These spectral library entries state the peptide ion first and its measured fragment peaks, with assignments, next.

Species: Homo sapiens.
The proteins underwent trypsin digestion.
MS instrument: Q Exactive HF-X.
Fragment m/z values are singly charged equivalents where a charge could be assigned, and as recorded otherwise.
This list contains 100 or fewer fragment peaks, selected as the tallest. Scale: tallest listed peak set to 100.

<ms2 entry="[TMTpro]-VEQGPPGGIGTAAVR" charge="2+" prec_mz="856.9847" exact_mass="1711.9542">
<mz>110.072 116.071 158.092 173.093 175.119 176.160 210.156 212.103 230.170 232.177 233.180 248.194 257.161 305.214 309.156 323.225 325.185 328.198 345.224 376.288 394.245 404.283 416.262 422.240 451.321 477.211 479.261 505.331 517.311 533.326 547.369 548.374 550.354 570.324 574.331 633.390 661.385 687.416 700.397 718.407 722.385 744.437 801.458 815.461 821.451 839.460 847.981 848.475 898.511 935.529 969.532 977.557 978.537 995.564 1026.556 1035.559 1052.586 1139.639 1162.634 1163.618 1180.644 1274.645 1291.675 1309.687 1408.755 1439.787 1462.772 1465.776 1480.786 1483.802 1493.792 1508.805 1511.805 1519.797 1533.812 1534.802 1537.812 1551.827 1555.836 1558.845 1582.825 1587.843 1668.937 1712.963</mz>
<intensity>1 2 2 2 16 1 2 2 8 2 3 1 2 10 2 3 1 1 2 12 1 22 2 2 3 1 1 3 1 14 2 3 2 1 4 4 12 1 1 15 2 3 3 4 2 1 2 4 8 2 1 2 5 22 6 3 24 1 2 7 17 1 5 24 5 2 1 2 4 7 3 2 3 1 2 9 21 50 100 21 7 1 1 74</intensity>
<ann>"" "" "y1-NH3+" "int. TA" "y1+" "" "" "int. PGG" "" "" "" "" "y2-NH3+" "whole tag" "int. GPPG" "" "int. PGGI" "y3-NH3+" "y3+" "a1+" "" "b1+" "y4+" "int. PPGGI" "" "" "int. PPGGIG" "a2+" "y5+" "b2+" "" "" "" "" "y6+" "a3+" "b3+" "y7+" "b4-H2O+" "b4+" "" "y8+" "y9+" "b5+" "" "" "parent-H2O++" "parent-NH3++" "y10+" "" "b7+" "y11-H2O+" "y11-NH3+" "y11+" "b8+" "y12-NH3+" "y12+" "b9+" "y13-H2O+" "y13-NH3+" "y13+" "" "y14-H2O+" "y14+" "" "b13+" "" "" "" "" "" "" "" "" "" "" "" "" "" "" "" "" "" "parent+"</ann>
</ms2>
Estimated confidence: confident, 99%

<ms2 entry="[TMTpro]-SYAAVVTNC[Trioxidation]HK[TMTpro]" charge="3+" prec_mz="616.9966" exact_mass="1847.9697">
<mz>110.072 112.087 115.087 116.071 120.081 136.076 147.113 156.077 158.093 159.092 166.061 171.149 173.150 175.119 175.157 179.093 179.170 183.113 201.124 207.088 216.098 222.157 230.170 232.177 233.180 248.194 261.066 272.172 288.203 289.060 290.181 305.214 307.070 313.677 321.133 323.225 333.188 348.257 349.197 362.236 364.251 388.289 392.246 404.283 418.299 419.258 428.242 432.696 434.256 450.318 451.320 461.305 468.730 476.156 489.337 503.351 504.152 522.162 527.271 527.315 537.300 548.374 549.284 555.311 570.369 588.379 598.353 602.691 614.384 625.345 626.348 657.401 667.386 669.390 678.374 697.385 739.373 749.358 764.448 768.458 796.453 819.363 822.970 836.389 846.447 853.416 895.523 937.436 954.463 964.450 996.569 1072.611 1077.610 1110.612 1194.607 1233.643 1483.787 1485.780 1495.822 1648.932</mz>
<intensity>44 1 3 2 4 8 2 3 2 2 1 2 2 13 1 2 2 1 2 2 3 1 15 4 7 2 2 2 2 3 5 31 2 3 2 20 2 2 2 2 2 22 12 3 3 2 5 4 3 3 82 4 2 3 3 2 4 2 2 4 2 5 2 18 5 73 6 3 2 1 54 6 5 10 2 100 22 5 6 9 49 5 2 4 2 9 11 5 17 3 2 3 7 3 2 5 4 2 1 5</intensity>
<ann>"Imm-H" "" "" "" "" "Imm-Y" "" "" "" "" "" "" "" "" "" "" "" "int. VT-H2O" "int. VT" "" "int. TN" "" "" "" "" "" "int. C[Trioxidation]H-CO" "" "" "int. C[Trioxidation]H" "" "whole tag" "" "" "" "" "" "" "" "" "a1+" "" "b1+" "" "" "" "" "" "" "" "y1+" "" "y5-H2O++" "" "" "" "int. TNC[Trioxidation]H" "" "y6++" "a2+" "b2-H2O+" "" "" "b2+" "y2-H2O+" "y2+" "a3+" "" "" "" "b3+" "" "" "a4+" "" "b4+" "y3+" "" "" "a5+" "b5+" "" "" "y4-NH3+" "" "y4+" "b6+" "y5-NH3+" "y5+" "" "b7+" "" "" "b8+" "" "" "" "" "" ""</ann>
</ms2>
Estimated confidence: fairly confident, 90%

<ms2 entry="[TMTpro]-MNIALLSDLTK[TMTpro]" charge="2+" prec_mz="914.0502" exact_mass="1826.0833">
<mz>110.072 120.081 173.150 175.119 176.160 179.170 183.113 183.149 190.053 200.139 201.123 228.134 230.170 232.177 233.180 233.187 246.090 248.194 250.201 298.213 299.172 304.230 305.214 316.150 319.096 322.188 323.225 359.174 376.288 388.288 390.169 391.229 404.283 406.262 408.260 412.255 418.163 436.255 451.321 453.283 522.304 539.352 549.293 550.299 551.280 552.369 564.405 567.348 598.389 635.388 661.458 663.383 665.453 697.458 705.412 706.422 712.395 717.395 733.417 734.420 763.466 776.331 780.480 818.497 819.508 830.479 847.504 860.508 867.512 905.045 932.601 935.551 960.588 980.596 1002.508 1007.524 1008.649 1029.608 1047.621 1063.587 1093.681 1144.636 1162.648 1164.720 1260.714 1275.731 1277.802 1376.781 1391.845 1423.778 1522.880 1594.909 1597.919 1648.930 1651.938 1653.951 1665.942 1670.959 1810.073 1827.091</mz>
<intensity>3 3 5 8 2 4 2 3 8 3 3 6 44 7 14 2 2 4 2 2 9 3 43 2 8 2 3 3 12 11 5 3 25 4 19 4 9 47 67 2 11 3 2 77 3 37 2 10 5 36 11 63 45 2 7 9 2 2 3 100 3 4 18 4 12 2 78 3 40 2 3 4 35 26 2 2 5 2 9 4 17 2 30 19 18 8 5 4 7 12 4 2 4 6 3 5 36 60 4 44</intensity>
<ann>"" "" "" "" "" "" "int. LS-H2O" "" "" "int. NI-CO" "int. LS" "int. NI" "" "" "" "" "" "" "" "int. IAL" "int. NIA" "" "whole tag" "int. LSD" "" "" "" "" "" "" "" "" "" "" "a1+" "int. NIAL" "" "b1+" "y1+" "" "a2+" "" "" "b2+" "" "y2+" "" "" "" "a3+" "" "b3+" "y3+" "" "" "a4+" "" "b4-NH3+" "" "b4+" "" "" "y4+" "" "a5+" "b5-NH3+" "b5+" "" "y5+" "parent-H2O++" "" "" "b6+" "y6+" "" "" "" "b7-H2O+" "b7+" "" "y7+" "b8-H2O+" "b8+" "y8+" "" "b9+" "y9+" "b10+" "y10+" "" "" "" "" "" "" "" "" "" "" "parent+"</ann>
</ms2>
Estimated confidence: confident, 99%

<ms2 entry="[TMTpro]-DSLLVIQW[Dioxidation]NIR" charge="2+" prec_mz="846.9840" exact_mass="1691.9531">
<mz>110.072 112.087 115.087 116.071 120.081 124.112 136.076 146.060 158.093 159.092 167.082 173.150 174.055 175.119 179.170 183.149 195.077 199.108 200.140 201.124 202.050 211.145 227.103 230.114 230.170 232.177 233.165 233.180 242.150 243.134 271.177 288.203 300.446 305.214 314.208 316.094 322.242 323.225 326.218 333.120 348.257 376.252 385.220 388.289 390.304 402.247 404.283 406.263 418.300 420.242 440.284 450.235 451.321 460.221 461.179 507.274 508.344 546.359 548.375 550.391 552.370 564.407 574.262 592.364 597.302 603.289 620.320 620.358 697.331 698.332 704.378 713.332 733.443 748.375 750.468 783.407 815.477 824.414 832.511 861.461 881.452 882.495 897.542 918.539 945.596 960.525 1050.524 1073.610 1186.696 1273.727 1388.750 1463.800 1475.830 1514.802 1518.815 1531.828 1536.842 1564.837 1567.849 1692.967</mz>
<intensity>19 4 2 3 14 2 8 2 6 2 2 3 3 36 2 3 2 2 2 2 2 3 2 2 15 3 2 7 4 2 3 5 4 14 2 3 2 15 2 2 7 2 4 3 2 2 2 3 5 14 2 3 22 2 2 6 4 2 2 3 2 2 2 3 2 38 2 11 2 2 2 2 25 6 6 9 3 2 18 9 2 2 2 2 6 5 2 8 4 46 2 3 2 14 15 73 100 4 2 52</intensity>
<ann>"" "Imm-R-NH3" "" "" "" "" "" "" "y1-NH3+" "Imm-W" "" "" "" "y1+" "" "" "" "" "" "" "" "" "" "" "" "" "" "" "" "" "y2-NH3+" "y2+" "" "whole tag" "int. SLL" "" "" "" "" "" "" "" "y3-NH3+" "" "" "y3+" "" "" "" "b1+" "" "" "" "int. IQW[Dioxidation]" "int. QW[Dioxidation]N" "b2+" "" "" "" "" "" "" "int. IQW[Dioxidation]N" "a3+" "" "y4-NH3+" "y4+" "b3+" "" "" "" "" "b4+" "y5+" "" "" "" "" "b5+" "y6+" "" "" "" "" "b6+" "y7+" "" "y8+" "y9+" "y10+" "b9-NH3+" "" "" "" "" "" "" "" "" "parent+"</ann>
</ms2>
Estimated confidence: fairly confident, 90%

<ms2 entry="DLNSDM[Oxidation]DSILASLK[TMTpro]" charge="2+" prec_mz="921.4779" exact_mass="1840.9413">
<mz>110.072 120.081 136.076 156.077 157.061 159.092 166.054 175.119 179.170 183.113 184.072 185.056 199.072 201.124 202.083 203.066 209.104 216.098 217.064 228.135 229.119 230.171 232.177 233.180 233.188 263.070 298.140 299.099 300.083 300.438 305.214 317.110 323.225 325.151 332.091 343.162 350.102 360.086 378.097 383.120 385.172 388.288 401.131 413.167 418.298 430.194 445.176 447.119 451.321 464.146 465.129 470.153 475.113 482.189 516.141 527.211 534.151 545.222 548.374 552.161 560.203 561.162 562.144 564.406 578.214 579.173 619.239 631.168 633.425 645.391 647.235 648.195 649.175 651.437 674.246 675.229 692.255 704.464 722.475 726.255 744.250 761.277 762.260 771.260 772.245 789.273 812.307 817.551 830.318 834.554 835.559 841.269 857.336 859.280 876.303 948.642 990.375 1035.678 1150.700 1684.828</mz>
<intensity>11 4 2 3 3 2 3 6 2 4 5 4 2 41 14 2 3 2 3 6 19 20 3 7 3 24 7 5 4 4 18 8 13 4 11 10 13 4 11 5 4 8 4 5 4 6 4 18 100 4 21 4 2 4 6 4 8 5 4 5 4 4 6 45 3 8 4 5 3 4 7 3 3 93 4 3 4 7 98 2 5 4 3 2 4 3 4 3 2 3 90 5 3 4 6 14 2 9 5 3</intensity>
<ann>"" "" "" "" "" "" "" "" "" "" "int. NS-H2O" "int. SD-H2O" "" "a2+" "int. NS" "int. SD" "" "" "" "int. LN" "b2+" "" "" "" "" "int. DM[Oxidation]" "" "int. NSD-H2O" "" "" "whole tag" "int. NSD" "" "b3-H2O+" "int. SDM[Oxidation]-H2O" "b3+" "int. SDM[Oxidation]" "" "int. DM[Oxidation]D" "" "" "" "" "b4-NH3+" "" "b4+" "" "" "y1+" "int. NSDM[Oxidation]" "int. SDM[Oxidation]D" "" "" "" "" "b5-H2O+" "" "b5+" "" "" "" "" "" "y2+" "" "" "" "" "y3-H2O+" "" "" "" "" "y3+" "b6-H2O+" "b6-NH3+" "b6+" "y4-H2O+" "y4+" "" "" "" "" "" "" "b7-H2O+" "" "y5-H2O+" "b8-CH4SO+" "" "y5+" "" "" "" "b8-H2O+" "y6+" "b9-NH3+" "y7+" "y8+" ""</ann>
</ms2>
Estimated confidence: confident, 99%

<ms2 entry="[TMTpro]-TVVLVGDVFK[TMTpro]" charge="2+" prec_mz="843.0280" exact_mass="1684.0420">
<mz>110.072 112.087 120.081 136.076 157.097 158.093 159.092 167.082 167.118 173.150 175.119 179.170 183.149 185.092 194.082 195.113 199.108 201.124 213.087 215.139 227.103 230.170 232.177 233.180 248.194 272.171 288.203 300.439 304.696 305.214 310.140 313.151 323.225 362.236 369.112 376.252 376.288 378.268 388.253 388.288 390.305 404.283 406.263 418.299 446.273 447.290 451.320 461.305 477.336 487.322 490.796 505.331 517.369 522.358 546.359 548.374 560.374 576.405 594.300 598.389 604.400 632.393 645.427 647.369 648.445 651.427 689.488 697.457 716.499 717.485 719.428 726.449 729.390 744.456 744.499 745.462 746.503 768.415 776.407 776.455 812.486 816.553 847.485 853.522 863.506 869.507 873.576 881.519 925.511 968.576 988.601 1038.597 1081.660 1087.673 1180.607 1180.720 1470.898 1523.915 1528.928 1681.033</mz>
<intensity>97 7 58 9 5 8 14 6 12 5 42 6 11 8 5 5 5 5 6 5 6 60 15 24 5 10 9 7 6 64 6 7 40 10 9 11 11 11 6 17 10 24 56 27 8 23 86 9 12 8 5 75 8 7 24 8 40 13 9 40 100 17 35 8 16 42 8 43 6 87 5 9 14 8 38 17 22 6 18 6 12 41 15 12 12 55 8 22 78 28 45 12 24 15 20 15 5 61 29 17</intensity>
<ann>"" "" "Imm-F" "" "" "" "" "" "" "" "" "" "" "" "" "" "" "" "" "" "" "" "" "" "" "" "" "" "" "whole tag" "" "" "" "" "" "" "" "a1+" "" "" "" "" "b1+" "" "" "" "y1+" "" "a2+" "b2-H2O+" "" "b2+" "" "" "" "" "" "a3+" "" "y2+" "b3+" "" "" "" "" "" "a4+" "y3+" "" "b4+" "" "" "" "" "" "" "" "" "" "" "y4+" "b5+" "" "" "" "y5+" "b6+" "" "" "y6+" "b7+" "" "y7+" "b8+" "" "y8+" "" "" "" ""</ann>
</ms2>
Estimated confidence: confident, 99%